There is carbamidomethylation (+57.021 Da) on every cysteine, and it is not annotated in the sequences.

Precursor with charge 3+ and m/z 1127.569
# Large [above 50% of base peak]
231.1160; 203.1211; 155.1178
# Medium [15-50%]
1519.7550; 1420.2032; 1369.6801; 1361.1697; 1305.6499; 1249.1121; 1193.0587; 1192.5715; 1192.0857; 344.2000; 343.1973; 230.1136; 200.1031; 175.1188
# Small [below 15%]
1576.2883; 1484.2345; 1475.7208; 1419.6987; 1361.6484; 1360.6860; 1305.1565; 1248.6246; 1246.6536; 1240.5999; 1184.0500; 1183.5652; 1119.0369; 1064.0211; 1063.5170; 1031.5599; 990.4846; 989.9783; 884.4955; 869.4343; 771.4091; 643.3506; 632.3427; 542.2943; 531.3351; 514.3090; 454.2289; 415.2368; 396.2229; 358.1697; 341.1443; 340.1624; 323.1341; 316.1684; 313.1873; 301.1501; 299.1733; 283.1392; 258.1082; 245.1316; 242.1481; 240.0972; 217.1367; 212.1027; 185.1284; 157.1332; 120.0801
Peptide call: VMLAQTQLIEQFNQSQEENTFLQETVRR (confidence 90%)
Mods: none | Calculated mass: 3379.6831 Da | Share of listed intensity explained: 65% | Bonds covered: 10 of 27 | Measured neutral mass: 3379.685 Da
Interpreted peaks:
120.0801 → immonium F
157.1332 → int LA-CO
175.1188 → y1
185.1284 → int LA
200.1031 → int AQ
203.1211 → a2
212.1027 → int QT-H2O
217.1367 → int ML-CO
230.1136 → int QT
231.1160 → b2
240.0972 → int EQ-H2O
242.1481 → int QL
245.1316 → int ML
258.1082 → int EQ
283.1392 → int AQT-H2O
301.1501 → int AQT
313.1873 → int LAQ
316.1684 → int MLA
340.1624 → int QTQ-H2O
343.1973 → int TQL
344.2000 → b3
358.1697 → int QTQ
415.2368 → b4
514.3090 → y4-NH3
531.3351 → y4
632.3427 → y10^2
643.3506 → y5-NH3
771.4091 → y6-NH3
884.4955 → y7-NH3
989.9783 → y16^2
990.4846 → y16^2+i
1031.5599 → y8-NH3
1063.5170 → y17^2
1064.0211 → y17^2+i
1119.0369 → y18-NH3^2
1246.6536 → y10-NH3
1305.1565 → y21^2
1305.6499 → y21^2+i
1419.6987 → y23^2
1420.2032 → y23^2+i

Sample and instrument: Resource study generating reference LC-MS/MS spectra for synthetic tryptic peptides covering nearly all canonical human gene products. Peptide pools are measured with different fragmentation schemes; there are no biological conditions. Sample conditions: run type: standard. Tandem mass spectra were obtained by HCD. Source: synthetic peptides.